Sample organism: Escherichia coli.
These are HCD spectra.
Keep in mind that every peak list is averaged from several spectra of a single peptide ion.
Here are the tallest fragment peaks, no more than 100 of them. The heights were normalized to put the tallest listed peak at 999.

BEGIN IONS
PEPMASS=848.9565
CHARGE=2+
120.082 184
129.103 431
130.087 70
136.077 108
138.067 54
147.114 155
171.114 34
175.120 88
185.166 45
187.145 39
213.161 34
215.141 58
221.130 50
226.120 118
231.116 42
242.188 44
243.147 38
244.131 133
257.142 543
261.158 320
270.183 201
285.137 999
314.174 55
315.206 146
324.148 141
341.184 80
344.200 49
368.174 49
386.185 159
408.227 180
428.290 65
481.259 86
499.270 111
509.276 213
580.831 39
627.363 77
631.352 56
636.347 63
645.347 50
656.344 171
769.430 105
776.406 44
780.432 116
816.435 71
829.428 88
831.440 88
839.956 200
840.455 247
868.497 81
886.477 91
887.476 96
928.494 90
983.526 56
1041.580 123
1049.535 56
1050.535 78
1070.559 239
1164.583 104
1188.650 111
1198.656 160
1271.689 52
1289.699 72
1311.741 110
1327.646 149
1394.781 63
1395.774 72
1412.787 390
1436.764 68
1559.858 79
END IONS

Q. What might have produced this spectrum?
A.
1) HFTLKSDVLFTFNK (prob. 99%)

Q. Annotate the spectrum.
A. [(120.082, "imm. F"), (129.103, "y1-H2O"), (130.087, "y1-NH3"), (147.114, "y1"), (185.166, "int(VL-CO)"), (187.145, "int(TL-CO)"), (213.161, "int(VL)"), (215.141, "int(TL)"), (242.188, "int(LK)"), (243.147, "y2-H2O"), (244.131, "y2-NH3"), (257.142, "a2"), (261.158, "y2"), (285.137, "b2"), (368.174, "b3-H2O"), (386.185, "b3"), (408.227, "y3"), (481.259, "b4-H2O"), (499.270, "b4"), (509.276, "y4"), (627.363, "b5"), (636.347, "b11-H2O^2+"), (645.347, "b11^2+"), (656.344, "y5"), (769.430, "y6"), (780.432, "y13^2+"), (829.428, "b7"), (839.956, "precursor-H2O^2+"), (840.455, "precursor-NH3^2+"), (868.497, "y7"), (928.494, "b8"), (983.526, "y8"), (1041.580, "b9"), (1070.559, "y9"), (1188.650, "b10"), (1198.656, "y10"), (1271.689, "b11-H2O"), (1289.699, "b11"), (1311.741, "y11"), (1394.781, "y12-H2O"), (1395.774, "y12-NH3"), (1412.787, "y12"), (1436.764, "b12"), (1559.858, "y13")]

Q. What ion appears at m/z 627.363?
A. What appears at m/z 627.363 is b5, namely the first 5 residues (HFTLK), charge 1+.